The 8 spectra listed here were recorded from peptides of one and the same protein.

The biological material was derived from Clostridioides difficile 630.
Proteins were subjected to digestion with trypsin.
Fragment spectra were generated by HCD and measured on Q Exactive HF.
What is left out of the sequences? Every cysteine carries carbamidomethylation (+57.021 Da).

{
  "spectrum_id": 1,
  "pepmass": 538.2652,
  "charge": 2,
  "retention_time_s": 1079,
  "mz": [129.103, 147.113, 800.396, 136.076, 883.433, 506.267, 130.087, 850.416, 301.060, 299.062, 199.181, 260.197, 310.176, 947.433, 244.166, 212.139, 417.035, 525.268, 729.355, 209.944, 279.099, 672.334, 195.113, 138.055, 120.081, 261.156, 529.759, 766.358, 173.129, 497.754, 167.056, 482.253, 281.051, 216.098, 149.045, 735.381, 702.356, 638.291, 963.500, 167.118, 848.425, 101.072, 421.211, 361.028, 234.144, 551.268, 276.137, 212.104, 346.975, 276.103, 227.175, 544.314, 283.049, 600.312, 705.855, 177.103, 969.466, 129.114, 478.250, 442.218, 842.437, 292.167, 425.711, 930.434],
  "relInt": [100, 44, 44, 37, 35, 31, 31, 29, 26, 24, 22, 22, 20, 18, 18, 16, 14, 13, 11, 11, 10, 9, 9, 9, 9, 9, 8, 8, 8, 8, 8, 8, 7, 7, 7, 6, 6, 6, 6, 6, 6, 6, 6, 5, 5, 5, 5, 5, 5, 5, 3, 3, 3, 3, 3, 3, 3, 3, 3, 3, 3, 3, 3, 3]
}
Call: KM(ox)GAFSQYK - almost certain
Peak identities: {"101.072": "Q immonium", "120.081": "F immonium", "129.103": "y1-H2O", "130.087": "y1-NH3", "136.076": "Y immonium", "147.113": "y1", "212.139": "b2-CH4SO", "276.103": "int M(ox)GA", "276.137": "b2", "292.167": "y2-H2O", "310.176": "y2", "421.211": "y3-NH3", "506.267": "prec-CH4SO++", "525.268": "y4", "529.759": "prec-NH3++", "551.268": "b5", "638.291": "b6", "672.334": "y5", "702.356": "b7-CH4SO", "766.358": "b7", "800.396": "y7", "883.433": "y8-CH4SO", "947.433": "y8"}

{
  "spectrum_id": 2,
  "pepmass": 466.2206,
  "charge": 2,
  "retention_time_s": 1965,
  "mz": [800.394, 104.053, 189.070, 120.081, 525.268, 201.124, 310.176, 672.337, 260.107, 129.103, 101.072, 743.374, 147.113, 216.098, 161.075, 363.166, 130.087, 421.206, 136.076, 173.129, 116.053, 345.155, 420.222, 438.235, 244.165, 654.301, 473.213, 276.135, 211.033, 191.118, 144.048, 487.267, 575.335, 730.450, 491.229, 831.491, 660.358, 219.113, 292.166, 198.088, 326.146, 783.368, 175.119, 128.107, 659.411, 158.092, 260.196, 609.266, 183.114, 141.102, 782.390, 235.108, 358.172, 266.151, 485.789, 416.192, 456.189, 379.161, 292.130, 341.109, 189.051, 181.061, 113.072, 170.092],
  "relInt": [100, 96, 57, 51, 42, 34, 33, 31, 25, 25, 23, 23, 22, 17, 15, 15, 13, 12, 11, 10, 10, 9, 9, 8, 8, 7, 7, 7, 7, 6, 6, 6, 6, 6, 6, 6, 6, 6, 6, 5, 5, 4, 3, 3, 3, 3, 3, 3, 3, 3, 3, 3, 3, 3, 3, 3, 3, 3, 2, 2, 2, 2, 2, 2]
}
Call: MGAFSQYK - almost certain
Peak identities: {"101.072": "Q immonium", "104.053": "M immonium", "120.081": "F immonium", "129.103": "y1-H2O", "130.087": "y1-NH3", "136.076": "Y immonium", "147.113": "y1", "161.075": "a2", "189.070": "b2", "191.118": "int AF-CO", "198.088": "int SQ-H2O", "216.098": "int SQ", "219.113": "int AF", "235.108": "int FS", "260.107": "b3", "276.135": "int GAF", "292.130": "int QY", "292.166": "y2-H2O", "310.176": "y2", "345.155": "int FSQ-H2O", "363.166": "int FSQ", "379.161": "int SQY", "420.222": "y3-H2O", "421.206": "y3-NH3", "438.235": "y3", "525.268": "y4", "672.337": "y5", "743.374": "y6", "782.390": "y7-H2O", "783.368": "y7-NH3", "800.394": "y7"}

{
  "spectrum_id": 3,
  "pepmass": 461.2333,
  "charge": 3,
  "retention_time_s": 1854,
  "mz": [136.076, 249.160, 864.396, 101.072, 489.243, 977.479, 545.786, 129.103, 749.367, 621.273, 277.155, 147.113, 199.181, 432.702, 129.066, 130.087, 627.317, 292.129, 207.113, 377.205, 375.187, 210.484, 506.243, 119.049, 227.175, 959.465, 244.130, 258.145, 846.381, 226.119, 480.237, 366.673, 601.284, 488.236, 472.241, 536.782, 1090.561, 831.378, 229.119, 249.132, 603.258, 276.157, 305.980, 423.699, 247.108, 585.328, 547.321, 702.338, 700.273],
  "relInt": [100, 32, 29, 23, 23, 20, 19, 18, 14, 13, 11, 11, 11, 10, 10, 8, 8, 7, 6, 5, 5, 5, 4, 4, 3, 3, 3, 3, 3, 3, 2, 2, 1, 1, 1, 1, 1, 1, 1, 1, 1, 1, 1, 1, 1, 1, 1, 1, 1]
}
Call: GAYLLDKDETEK - almost certain
Peak identities: {"101.072": "a2", "129.066": "b2", "129.103": "y1-H2O", "130.087": "y1-NH3", "136.076": "Y immonium", "147.113": "y1", "199.181": "int LL-CO", "227.175": "int LL", "229.119": "int LD", "244.130": "int DK", "249.160": "int YL-CO", "258.145": "y2-H2O", "276.157": "y2", "277.155": "int YL", "292.129": "b3", "366.673": "y6-NH3++", "375.187": "y6++", "377.205": "y3", "423.699": "y7-H2O++", "432.702": "y7++", "472.241": "int LDKD", "480.237": "y8-H2O++", "488.236": "y4-H2O", "489.243": "y8++", "506.243": "y4", "536.782": "y9-H2O++", "545.786": "y9++", "603.258": "y5-H2O", "621.273": "y5", "627.317": "y10++", "749.367": "y6", "846.381": "y7-H2O", "864.396": "y7", "959.465": "y8-H2O", "977.479": "y8", "1090.561": "y9"}

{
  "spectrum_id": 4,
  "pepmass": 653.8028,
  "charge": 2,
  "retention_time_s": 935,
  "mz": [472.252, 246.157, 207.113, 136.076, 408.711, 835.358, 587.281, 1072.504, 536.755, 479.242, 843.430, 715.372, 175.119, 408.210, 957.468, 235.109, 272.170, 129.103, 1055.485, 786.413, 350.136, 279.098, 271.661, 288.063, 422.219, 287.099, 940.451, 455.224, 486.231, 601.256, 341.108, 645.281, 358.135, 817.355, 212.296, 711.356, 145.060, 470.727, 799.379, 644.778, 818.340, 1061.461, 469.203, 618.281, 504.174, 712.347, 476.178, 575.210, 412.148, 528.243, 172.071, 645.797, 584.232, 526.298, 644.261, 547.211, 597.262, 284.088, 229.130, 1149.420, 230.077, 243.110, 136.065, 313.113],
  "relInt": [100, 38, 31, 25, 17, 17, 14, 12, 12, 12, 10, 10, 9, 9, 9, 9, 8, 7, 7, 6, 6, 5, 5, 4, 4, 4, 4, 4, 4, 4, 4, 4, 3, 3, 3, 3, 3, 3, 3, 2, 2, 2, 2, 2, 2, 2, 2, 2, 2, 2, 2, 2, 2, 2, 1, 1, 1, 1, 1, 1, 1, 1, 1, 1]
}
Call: AYDNGAKDPEAR - almost certain
Peak identities: {"136.076": "Y immonium", "172.071": "int NG", "175.119": "y1", "207.113": "a2", "229.130": "y2-NH3", "230.077": "int DN", "235.109": "b2", "243.110": "int NGA", "246.157": "y2", "279.098": "int YD", "287.099": "int DNG", "350.136": "b3", "358.135": "int DNGA", "422.219": "y8++", "455.224": "y4-NH3", "470.727": "y9-NH3++", "472.252": "y4", "479.242": "y9++", "504.174": "b5-NH3", "528.243": "y10-NH3++", "536.755": "y10++", "575.210": "b6-NH3", "587.281": "y5", "618.281": "y11++", "715.372": "y6", "786.413": "y7", "817.355": "b8-H2O", "818.340": "b8-NH3", "835.358": "b8", "843.430": "y8", "940.451": "y9-NH3", "957.468": "y9", "1055.485": "y10-NH3", "1061.461": "b10", "1072.504": "y10"}

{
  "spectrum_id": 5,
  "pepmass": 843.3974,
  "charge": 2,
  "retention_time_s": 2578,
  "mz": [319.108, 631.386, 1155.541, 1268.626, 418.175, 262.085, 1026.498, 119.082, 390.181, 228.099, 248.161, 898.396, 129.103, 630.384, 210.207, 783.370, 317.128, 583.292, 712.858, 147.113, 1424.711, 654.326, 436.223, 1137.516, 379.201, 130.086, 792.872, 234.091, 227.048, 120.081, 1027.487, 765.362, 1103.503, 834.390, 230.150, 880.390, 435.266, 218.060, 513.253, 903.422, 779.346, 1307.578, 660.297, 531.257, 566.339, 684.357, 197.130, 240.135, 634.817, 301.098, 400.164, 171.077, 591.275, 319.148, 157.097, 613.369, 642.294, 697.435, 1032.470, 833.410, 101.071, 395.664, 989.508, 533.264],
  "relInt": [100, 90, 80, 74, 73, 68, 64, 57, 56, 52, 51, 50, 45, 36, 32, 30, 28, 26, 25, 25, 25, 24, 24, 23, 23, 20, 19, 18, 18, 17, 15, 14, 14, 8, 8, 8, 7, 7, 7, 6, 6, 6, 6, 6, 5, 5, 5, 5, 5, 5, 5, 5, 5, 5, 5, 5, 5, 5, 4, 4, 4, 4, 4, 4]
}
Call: TCGVIEKDEAFGMTK - almost certain
Peak identities: {"120.081": "F immonium", "129.103": "y1-H2O", "130.086": "y1-NH3", "147.113": "y1", "157.097": "int GV", "218.060": "int CG", "230.150": "y2-H2O", "234.091": "a2", "248.161": "y2", "262.085": "b2", "301.098": "b3-H2O", "317.128": "int CGV", "319.108": "b3", "379.201": "y3", "390.181": "a4", "400.164": "b4-H2O", "418.175": "b4", "436.223": "y4", "513.253": "b5-H2O", "531.257": "b5", "583.292": "y5", "634.817": "y11++", "642.294": "b6-H2O", "654.326": "y6", "660.297": "b6", "684.357": "y12++", "712.858": "y13++", "765.362": "y7-H2O", "783.370": "y7", "792.872": "y14++", "834.390": "prec-H2O++", "880.390": "y8-H2O", "898.396": "y8", "903.422": "b8", "1026.498": "y9", "1032.470": "b9", "1103.503": "b10", "1137.516": "y10-H2O", "1155.541": "y10", "1268.626": "y11", "1307.578": "b12", "1424.711": "y13"}

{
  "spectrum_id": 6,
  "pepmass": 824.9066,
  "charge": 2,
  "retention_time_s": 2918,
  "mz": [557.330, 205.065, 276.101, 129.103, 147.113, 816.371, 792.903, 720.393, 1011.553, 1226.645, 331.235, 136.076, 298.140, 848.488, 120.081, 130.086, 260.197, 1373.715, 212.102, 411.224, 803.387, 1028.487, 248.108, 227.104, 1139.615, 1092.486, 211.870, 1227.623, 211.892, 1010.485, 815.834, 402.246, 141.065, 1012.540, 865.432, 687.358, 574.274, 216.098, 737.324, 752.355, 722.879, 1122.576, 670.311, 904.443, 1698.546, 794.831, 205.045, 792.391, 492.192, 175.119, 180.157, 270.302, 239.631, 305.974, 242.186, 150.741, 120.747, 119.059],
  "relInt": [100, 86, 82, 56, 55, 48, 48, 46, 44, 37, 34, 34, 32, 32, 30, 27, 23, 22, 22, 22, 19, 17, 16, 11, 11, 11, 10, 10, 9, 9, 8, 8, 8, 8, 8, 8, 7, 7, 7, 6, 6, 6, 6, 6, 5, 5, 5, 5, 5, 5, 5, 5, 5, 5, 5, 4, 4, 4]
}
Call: M(ox)GAFSQYKYPEALK - almost certain
Peak identities: {"120.081": "F immonium", "129.103": "y1-H2O", "130.086": "y1-NH3", "136.076": "Y immonium", "141.065": "b2-CH4SO", "147.113": "y1", "205.065": "b2", "212.102": "b3-CH4SO", "216.098": "int SQ", "227.104": "int PE", "242.186": "y2-H2O", "248.108": "a3", "260.197": "y2", "276.101": "b3", "298.140": "int PEA", "331.235": "y3", "411.224": "int PEAL", "492.192": "b5-H2O", "557.330": "y5", "687.358": "y11++", "720.393": "y6", "722.879": "y12++", "737.324": "b7-CH4SO", "792.903": "prec-CH4SO++", "848.488": "y7", "1011.553": "y8", "1028.487": "b9-CH4SO", "1092.486": "b9", "1122.576": "y9-NH3", "1139.615": "y9", "1226.645": "y10", "1373.715": "y11"}

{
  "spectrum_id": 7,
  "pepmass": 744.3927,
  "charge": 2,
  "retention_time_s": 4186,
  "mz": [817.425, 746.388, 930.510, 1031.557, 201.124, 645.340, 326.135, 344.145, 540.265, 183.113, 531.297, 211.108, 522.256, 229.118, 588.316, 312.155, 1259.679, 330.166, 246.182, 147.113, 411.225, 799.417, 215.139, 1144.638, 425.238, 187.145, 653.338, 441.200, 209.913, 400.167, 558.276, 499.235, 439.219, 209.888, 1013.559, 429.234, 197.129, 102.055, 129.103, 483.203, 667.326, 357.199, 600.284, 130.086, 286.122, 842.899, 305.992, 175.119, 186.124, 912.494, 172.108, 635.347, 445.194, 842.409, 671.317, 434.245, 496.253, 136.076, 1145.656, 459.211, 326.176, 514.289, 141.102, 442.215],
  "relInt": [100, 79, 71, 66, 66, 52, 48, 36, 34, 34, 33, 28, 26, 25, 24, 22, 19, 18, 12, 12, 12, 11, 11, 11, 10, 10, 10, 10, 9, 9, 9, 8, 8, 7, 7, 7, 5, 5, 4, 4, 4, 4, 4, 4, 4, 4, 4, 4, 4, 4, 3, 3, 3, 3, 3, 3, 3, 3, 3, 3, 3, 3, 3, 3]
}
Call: EVDLTLATGGPGMVK - almost certain
Peak identities: {"102.055": "a1", "129.103": "y1-H2O", "130.086": "y1-NH3", "147.113": "y1", "187.145": "int LT-CO", "197.129": "int LT-H2O", "201.124": "a2", "211.108": "b2-H2O", "215.139": "int LT", "229.118": "b2", "246.182": "y2", "286.122": "int PGM", "312.155": "int DLT-H2O", "326.135": "b3-H2O", "330.166": "int DLT", "344.145": "b3", "429.234": "int VDLT", "434.245": "y4", "439.219": "b4-H2O", "531.297": "y5", "540.265": "b5-H2O", "558.276": "b5", "588.316": "y6", "645.340": "y7", "746.388": "y8", "799.417": "y9-H2O", "817.425": "y9", "912.494": "y10-H2O", "930.510": "y10", "1031.557": "y11", "1144.638": "y12", "1259.679": "y13"}

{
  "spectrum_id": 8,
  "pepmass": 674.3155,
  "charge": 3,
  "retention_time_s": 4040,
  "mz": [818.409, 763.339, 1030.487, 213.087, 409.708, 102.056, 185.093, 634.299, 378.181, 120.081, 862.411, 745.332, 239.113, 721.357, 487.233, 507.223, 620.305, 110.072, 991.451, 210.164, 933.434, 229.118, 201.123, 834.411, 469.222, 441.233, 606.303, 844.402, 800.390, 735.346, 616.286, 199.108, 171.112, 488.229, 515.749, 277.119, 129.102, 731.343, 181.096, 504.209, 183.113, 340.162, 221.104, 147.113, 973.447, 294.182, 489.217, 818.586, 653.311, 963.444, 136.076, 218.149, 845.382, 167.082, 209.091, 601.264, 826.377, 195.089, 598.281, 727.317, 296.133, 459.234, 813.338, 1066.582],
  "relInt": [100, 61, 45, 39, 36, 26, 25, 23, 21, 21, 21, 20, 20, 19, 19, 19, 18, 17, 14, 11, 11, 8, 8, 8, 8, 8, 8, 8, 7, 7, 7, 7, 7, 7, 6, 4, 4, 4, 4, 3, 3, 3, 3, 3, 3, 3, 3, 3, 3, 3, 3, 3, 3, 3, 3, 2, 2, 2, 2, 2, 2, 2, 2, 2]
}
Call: HTTFFEVEPDPTLECAK - almost certain
Peak identities: {"102.056": "E immonium", "110.072": "H immonium", "120.081": "F immonium", "129.102": "y1-H2O", "147.113": "y1", "171.112": "int PT-CO", "181.096": "int PT-H2O", "185.093": "int PD-CO", "199.108": "int PT", "201.123": "y2-NH3", "213.087": "int PD", "218.149": "y2", "221.104": "b2-H2O", "229.118": "int EV", "239.113": "b2", "277.119": "int FE", "340.162": "b3", "378.181": "y3", "409.708": "y7++", "441.233": "int PTLE", "459.234": "a4", "469.222": "b4-H2O", "487.233": "b4", "489.217": "y4-H2O", "504.209": "int TLEC", "507.223": "y4", "515.749": "y9++", "601.264": "int PTLEC", "606.303": "a5", "616.286": "b5-H2O", "620.305": "y5", "634.299": "b5", "653.311": "int PDPTLE", "721.357": "y6", "735.346": "a6", "745.332": "b6-H2O", "763.339": "b6", "800.390": "y7-H2O", "818.409": "y7", "834.411": "a7", "844.402": "b7-H2O", "862.411": "b7", "933.434": "y8", "973.447": "b8-H2O", "991.451": "b8", "1030.487": "y9"}

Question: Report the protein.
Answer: Aldehyde-alcohol dehydrogenase (adhE1, Q184F6).

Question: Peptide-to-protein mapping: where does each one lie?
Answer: TCGVIEKDEAFGMTK (90-104), EVDLTLATGGPGMVK (189-203), GAYLLDKDETEK (273-284), HTTFFEVEPDPTLECAK (514-530), AYDNGAKDPEAR (693-704), KMGAFSQYK (763-771), MGAFSQYK (764-771), MGAFSQYKYPEALK (764-777).

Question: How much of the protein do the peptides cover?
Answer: 10% (86 of 867 residues).